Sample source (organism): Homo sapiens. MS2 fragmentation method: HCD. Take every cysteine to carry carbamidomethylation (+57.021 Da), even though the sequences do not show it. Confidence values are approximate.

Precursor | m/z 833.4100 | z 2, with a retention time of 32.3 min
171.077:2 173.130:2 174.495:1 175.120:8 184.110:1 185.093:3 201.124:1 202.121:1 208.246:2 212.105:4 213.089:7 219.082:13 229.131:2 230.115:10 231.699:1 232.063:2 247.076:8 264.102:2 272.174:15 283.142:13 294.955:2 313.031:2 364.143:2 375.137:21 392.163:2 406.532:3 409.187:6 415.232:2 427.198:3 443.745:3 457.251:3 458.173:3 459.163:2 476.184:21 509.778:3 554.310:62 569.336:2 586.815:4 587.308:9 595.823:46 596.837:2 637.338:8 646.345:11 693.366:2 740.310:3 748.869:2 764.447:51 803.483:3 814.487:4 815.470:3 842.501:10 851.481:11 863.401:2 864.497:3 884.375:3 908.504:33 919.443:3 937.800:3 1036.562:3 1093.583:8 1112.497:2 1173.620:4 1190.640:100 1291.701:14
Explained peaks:
y1 175.120
internal SP 185.093
internal QT-28 202.121
internal QT-18 212.105
a2 219.082
internal QT 230.115
b2 247.076
y2 272.174
internal PGQ 283.142
b3 375.137
internal PGQGS 427.198
y4 457.251
b4-18 458.173
b4-17 459.163
b4 476.184
y10-18(2+) 509.778
y5 554.310
y12-18(2+) 586.815
y12-17(2+) 587.308
y12(2+) 595.823
y13-18(2+) 637.338
y13(2+) 646.345
b7-18 740.310
y7 764.447
y8 851.481
y9 908.504
y10 1036.562
y11 1093.583
y12-17 1173.620
y12 1190.640
Possible peptides:
  N(deam)MQTPGQGSPLPGQPR 99%
Mass error: +6.8 ppm | Organism: Homo sapiens